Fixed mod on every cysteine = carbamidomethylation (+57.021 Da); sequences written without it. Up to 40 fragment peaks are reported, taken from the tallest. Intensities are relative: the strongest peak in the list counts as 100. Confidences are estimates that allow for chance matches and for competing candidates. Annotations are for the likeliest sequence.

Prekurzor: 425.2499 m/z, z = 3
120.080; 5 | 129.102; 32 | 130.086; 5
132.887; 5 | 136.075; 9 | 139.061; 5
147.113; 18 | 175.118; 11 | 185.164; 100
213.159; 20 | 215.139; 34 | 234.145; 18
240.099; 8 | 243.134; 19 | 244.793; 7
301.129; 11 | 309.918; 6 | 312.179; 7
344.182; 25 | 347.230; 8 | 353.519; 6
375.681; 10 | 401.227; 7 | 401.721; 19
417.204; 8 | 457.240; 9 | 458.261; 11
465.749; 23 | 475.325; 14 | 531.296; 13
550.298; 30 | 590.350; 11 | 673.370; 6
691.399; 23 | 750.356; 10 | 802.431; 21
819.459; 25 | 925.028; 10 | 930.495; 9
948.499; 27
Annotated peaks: 129.102 (y1-H2O) | 130.086 (y1-NH3) | 147.113 (y1) | 185.164 (a2) | 213.159 (b2) | 215.139 (int LE-CO) | 234.145 (y2) | 243.134 (int LE) | 347.230 (y3) | 401.227 (y7-H2O^2+) | 401.721 (y7-NH3^2+) | 458.261 (int TDKL) | 465.749 (y8-H2O^2+) | 475.325 (y4) | 531.296 (y9^2+) | 590.350 (y5) | 691.399 (y6) | 802.431 (y7-NH3) | 819.459 (y7) | 930.495 (y8-H2O) | 948.499 (y8)
Putative IDs:
1. LVLEQTDKLSK, probability 99%
Formula: C56H100N14O19
Monoisotopic mass: 1272.7289 Da
Explained intensity: 71%
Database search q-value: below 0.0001
Organism: Saccharomyces cerevisiae
Observed mass: 1272.728 Da
Order not fixed by the main ion series: L1-V2

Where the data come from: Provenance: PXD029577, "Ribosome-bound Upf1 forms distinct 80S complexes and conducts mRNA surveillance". Sample species: Saccharomyces cerevisiae. Proteolysis was carried out with trypsin.